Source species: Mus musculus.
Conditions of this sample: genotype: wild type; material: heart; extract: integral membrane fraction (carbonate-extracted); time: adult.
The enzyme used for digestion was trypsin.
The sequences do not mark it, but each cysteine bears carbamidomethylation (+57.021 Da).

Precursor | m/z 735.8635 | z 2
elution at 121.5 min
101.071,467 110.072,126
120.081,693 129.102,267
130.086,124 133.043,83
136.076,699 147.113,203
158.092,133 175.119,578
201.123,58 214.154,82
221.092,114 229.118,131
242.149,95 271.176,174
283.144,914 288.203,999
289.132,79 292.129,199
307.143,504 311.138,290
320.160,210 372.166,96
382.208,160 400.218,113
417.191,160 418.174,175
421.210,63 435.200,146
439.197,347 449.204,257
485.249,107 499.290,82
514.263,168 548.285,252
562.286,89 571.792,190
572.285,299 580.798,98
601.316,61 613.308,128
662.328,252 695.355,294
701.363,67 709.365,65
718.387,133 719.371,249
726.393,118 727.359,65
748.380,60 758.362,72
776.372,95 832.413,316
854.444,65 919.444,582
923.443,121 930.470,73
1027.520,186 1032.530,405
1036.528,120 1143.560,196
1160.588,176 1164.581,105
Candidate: FYQLSHFLQCK (prob. 99%)
Modifications: only the fixed ones | Molecular formula: C69H99N17O17S | Matched intensity: 68% | Bond coverage: 10 of 10 | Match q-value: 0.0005 | Species: Mus musculus | Precursor neutral mass: 1469.712 Da | Specificity: one end was not made by the enzyme | Residues whose order the peaks leave open: none
Fragment assignments:
101.07  Imm-Q
110.07  Imm-H
120.08  Imm-F
129.10  y1-H2O
130.09  y1-NH3
133.04  Imm-C(cam)
136.08  Imm-Y
147.11  y1
201.12  internal LS
214.15  internal QL-CO
242.15  internal QL
283.14  a2
289.13  y2-H2O
292.13  internal YQ
307.14  y2
311.14  b2
372.17  internal SHF
417.19  y3-H2O
418.17  y3-NH3
435.20  y3
439.20  b3
485.25  internal LSHF
548.29  y4
571.79  y9-H2O(2+)
572.29  y9-NH3(2+)
580.80  y9(2+)
662.33  y10(2+)
695.36  y5
748.38  a6
758.36  b6-H2O
776.37  b6
832.41  y6
919.44  y7
923.44  b7
1032.53  y8
1036.53  b8
1143.56  y9-NH3
1160.59  y9
1164.58  b9